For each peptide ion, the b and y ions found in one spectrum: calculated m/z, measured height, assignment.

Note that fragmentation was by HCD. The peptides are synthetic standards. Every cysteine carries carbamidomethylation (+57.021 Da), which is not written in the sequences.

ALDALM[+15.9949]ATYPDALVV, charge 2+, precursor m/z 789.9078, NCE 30
118.086 4 y1
185.128 17 b2
217.155 100 y2
300.155 28 b3
371.193 28 b4
484.277 17 b5
613.356 22 y6
631.312 30 b6
702.349 22 b7
776.419 11 y7
803.397 33 b8
966.460 72 b9
1178.540 24 b11
1249.577 47 b12
1362.661 5 b13

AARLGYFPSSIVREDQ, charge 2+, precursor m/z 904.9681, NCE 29
143.081 1 b2
147.076 2 y1
262.103 2 y2
299.183 6 b3
412.267 1 b4
469.288 1 b5
525.772 1 b10^2+
547.247 1 y4
632.352 2 b6
709.899 5 b13^2+
774.420 4 b14^2+
779.420 6 b7
831.934 100 b15^2+
833.931 2 y14^2+
869.450 1 y15^2+
933.464 1 y8
1030.516 12 y9
1050.537 1 b10
1163.621 4 b11
1177.585 7 y10
1262.689 3 b12
1340.648 2 y11
1397.670 5 y12
1510.754 5 y13

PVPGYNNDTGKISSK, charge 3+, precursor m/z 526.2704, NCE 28
147.113 1 y1
161.092 1 y3^2+
197.128 20 b2
234.145 1 y2
281.682 1 y5^2+
294.181 1 b3
310.192 1 y6^2+
321.177 3 y3
351.203 1 b4
360.716 2 y7^2+
418.230 1 y8^2+
434.261 2 y4
475.251 1 y9^2+
514.266 1 b5
532.273 1 y10^2+
562.356 1 y5
613.804 3 y11^2+
619.377 1 y6
628.309 1 b6
642.315 5 y12^2+
690.841 100 y13^2+
720.425 2 y7
740.376 1 y14^2+
835.452 1 y8
857.379 1 b8
949.495 1 y9
1063.538 1 y10
1226.601 1 y11
1283.623 1 y12

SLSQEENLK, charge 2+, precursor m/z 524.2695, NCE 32
147.113 13 y1
201.123 42 b2
260.197 6 y2
288.155 4 b3
374.240 12 y3
380.695 1 y6^2+
424.211 3 y7^2+
503.282 14 y4
632.325 31 y5
760.384 11 y6
847.416 100 y7

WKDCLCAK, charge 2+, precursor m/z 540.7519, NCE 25
147.113 8 y1
218.150 5 y2
315.182 16 b2
378.181 7 y3
430.208 6 b3
432.181 1 b6^2+
447.712 26 y7^2+
467.699 1 b7^2+
491.265 4 y4
590.239 1 b4
651.295 13 y5
703.323 2 b5
766.322 100 y6
863.354 2 b6
894.417 14 y7
934.391 4 b7

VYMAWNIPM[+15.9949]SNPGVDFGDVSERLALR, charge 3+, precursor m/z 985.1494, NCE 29
175.119 4 y1
263.139 14 b2
394.180 9 b3
465.217 6 b4
631.846 5 y11^2+
651.296 4 b5
689.360 2 y12^2+
765.339 5 b6
815.931 9 y15^2+
872.952 2 y16^2+
878.423 8 b7
916.469 5 y17^2+
943.568 5 y8
989.986 2 y18^2+
1038.513 100 y19^2+
1095.055 10 y20^2+
1152.076 15 y21^2+
1245.116 10 y22^2+
1262.685 5 y11
1280.634 4 y23^2+
1346.155 2 y24^2+